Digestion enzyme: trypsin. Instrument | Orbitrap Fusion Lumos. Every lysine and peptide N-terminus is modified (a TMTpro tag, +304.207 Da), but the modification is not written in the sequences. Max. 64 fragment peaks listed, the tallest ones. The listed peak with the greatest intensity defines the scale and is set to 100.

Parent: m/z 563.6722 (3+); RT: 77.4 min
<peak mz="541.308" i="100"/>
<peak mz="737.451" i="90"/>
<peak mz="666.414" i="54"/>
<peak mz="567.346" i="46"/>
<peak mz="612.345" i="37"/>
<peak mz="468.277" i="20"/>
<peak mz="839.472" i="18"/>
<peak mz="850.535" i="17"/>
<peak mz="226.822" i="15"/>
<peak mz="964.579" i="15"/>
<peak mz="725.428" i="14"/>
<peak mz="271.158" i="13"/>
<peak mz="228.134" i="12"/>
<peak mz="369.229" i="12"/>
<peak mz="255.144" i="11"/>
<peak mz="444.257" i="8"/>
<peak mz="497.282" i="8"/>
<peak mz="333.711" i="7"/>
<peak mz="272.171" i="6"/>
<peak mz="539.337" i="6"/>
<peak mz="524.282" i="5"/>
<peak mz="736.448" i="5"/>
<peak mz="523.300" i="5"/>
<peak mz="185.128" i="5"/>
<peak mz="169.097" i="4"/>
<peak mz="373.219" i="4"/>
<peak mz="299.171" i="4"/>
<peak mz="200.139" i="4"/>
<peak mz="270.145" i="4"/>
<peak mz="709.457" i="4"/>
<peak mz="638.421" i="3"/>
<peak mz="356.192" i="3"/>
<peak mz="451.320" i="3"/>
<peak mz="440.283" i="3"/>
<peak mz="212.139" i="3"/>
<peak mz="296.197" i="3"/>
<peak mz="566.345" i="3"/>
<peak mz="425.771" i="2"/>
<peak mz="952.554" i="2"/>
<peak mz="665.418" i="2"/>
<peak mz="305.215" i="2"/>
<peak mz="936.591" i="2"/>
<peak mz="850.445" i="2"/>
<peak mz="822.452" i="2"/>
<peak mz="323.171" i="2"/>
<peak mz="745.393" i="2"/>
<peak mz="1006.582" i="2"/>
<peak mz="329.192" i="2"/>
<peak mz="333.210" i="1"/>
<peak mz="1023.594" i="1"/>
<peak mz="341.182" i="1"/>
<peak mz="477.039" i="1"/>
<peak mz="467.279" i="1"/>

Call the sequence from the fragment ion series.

Charge 3+ and m/z 563.6722 put the neutral mass of the precursor at 1687.995 Da.

y series, read from the C-terminus, beginning at water plus a proton (19.018):
y2 272.171: +253.153 = a gap that fits P + R (order open)
y3 373.219: +101.048 = T
y4 444.257: +71.038 = A
y5 541.308: +97.051 = P
y6 612.345: +71.037 = A
y7 725.428: +113.083 = L/I
y8 839.472: +114.044 = N
y9 952.554: +113.082 = L/I
y10 1023.594: +71.040 = A
Delta mass, final y ion to intact peptide (MH+): 665.41 = a gap (residues unknown)

We read the b series from the N-terminus, starting from a proton (1.007):
b1 468.277: +467.270 = Y with the terminal +304.21
b2 567.346: +99.069 = V
b3 666.414: +99.068 = V
b4 737.451: +71.037 = A
b5 850.535: +113.084 = L/I
b6 964.579: +114.044 = N

Reading, N- to C-terminus: YVVALNLAPAT(253.153 Da) (unresolved stretches are given as masses). Any L could be I.

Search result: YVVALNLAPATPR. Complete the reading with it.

PR weighs 253.154, for the gap of 253.153.
The whole peptide comes to 1687.995 Da, against 1687.995 measured.

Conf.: near certain, 99%
Fragment annotation: internal AP (169.097); internal AL (185.128); internal LN-CO (200.139); internal LN (228.134); y2-NH3 (255.144); internal PAT (270.145); y5++ (271.158); y2 (272.171); internal ALN (299.171); cleaved tag (305.215); internal APAT (341.182); y3-NH3 (356.192); y3 (373.219); a1 (440.283); y4 (444.257); b1 (468.277); y5-H2O (523.300); y5-NH3 (524.282); y5 (541.308); b2 (567.346); y6 (612.345); a3 (638.421); b3 (666.414); a4 (709.457); y7 (725.428); b4 (737.451); y8-NH3 (822.452); y8 (839.472); b5 (850.535); y9 (952.554); b6 (964.579); y10 (1023.594)